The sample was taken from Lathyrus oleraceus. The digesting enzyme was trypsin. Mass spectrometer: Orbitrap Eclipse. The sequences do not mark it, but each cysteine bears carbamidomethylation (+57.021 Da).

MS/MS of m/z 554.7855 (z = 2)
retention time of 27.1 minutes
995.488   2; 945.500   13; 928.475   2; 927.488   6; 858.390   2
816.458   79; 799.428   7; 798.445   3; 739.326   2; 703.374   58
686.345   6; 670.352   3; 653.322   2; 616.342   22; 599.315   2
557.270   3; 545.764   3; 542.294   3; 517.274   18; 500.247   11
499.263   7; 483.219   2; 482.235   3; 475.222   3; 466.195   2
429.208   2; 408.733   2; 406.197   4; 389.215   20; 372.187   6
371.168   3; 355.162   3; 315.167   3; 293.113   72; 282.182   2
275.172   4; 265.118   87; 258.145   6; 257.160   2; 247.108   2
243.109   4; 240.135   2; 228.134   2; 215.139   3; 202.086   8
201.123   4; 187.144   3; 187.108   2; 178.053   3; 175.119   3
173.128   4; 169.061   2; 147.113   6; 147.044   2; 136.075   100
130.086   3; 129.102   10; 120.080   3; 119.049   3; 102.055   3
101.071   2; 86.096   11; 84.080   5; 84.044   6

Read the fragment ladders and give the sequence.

The 2+ precursor at m/z 554.7855 corresponds to a neutral mass of 1107.556 Da.

In the y series, reading runs from the C-terminus and begins at water plus a proton (19.018):
y1 147.113: +128.095 = K
y2 275.172: +128.059 = Q
y3 389.215: +114.043 = N
y4 517.274: +128.059 = Q
y5 616.342: +99.068 = V
y6 703.374: +87.032 = S
y7 816.458: +113.084 = L/I
y8 945.500: +129.042 = E
Subtracting the last y ion from MH+: 163.06 = Y

b series, reading in from the N-terminus, initial value a proton (1.007):
b2 293.113: +292.106 = a mass that would fit E + Y
b3 406.197: +113.084 = L/I

With a calculated mass of 1107.556 Da, YELSVQNQK is the matched peptide. The masses do not tell L from I, so that choice is not read from the ladders.

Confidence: almost certain
Fragment ions:
147.11,y1 +K
275.17,y2 +Q
389.22,y3 +N
517.27,y4 +Q
616.34,y5 +V
703.37,y6 +S
816.46,y7 +L
408.73,y7^2
945.50,y8 +E
293.11,b2 +YE
406.20,b3 +L
129.10,y1-H2O
130.09,y1-NH3
257.16,y2-H2O
258.15,y2-NH3
372.19,y3-NH3
499.26,y4-H2O
500.25,y4-NH3
599.32,y5-NH3
686.35,y6-NH3
798.45,y7-H2O
799.43,y7-NH3
927.49,y8-H2O
928.48,y8-NH3
475.22,b4-H2O
265.12,a2
173.13,internal LS-CO
187.11,internal SV
201.12,internal LS
228.13,internal VQ
243.11,internal QN
315.17,internal SVQ
371.17,internal QNQ
429.21,internal SVQN
84.04,Imm-E-H2O
84.08,Imm-K-NH3
86.10,Imm-L/I
101.07,Imm-Q
102.06,Imm-E
136.08,Imm-Y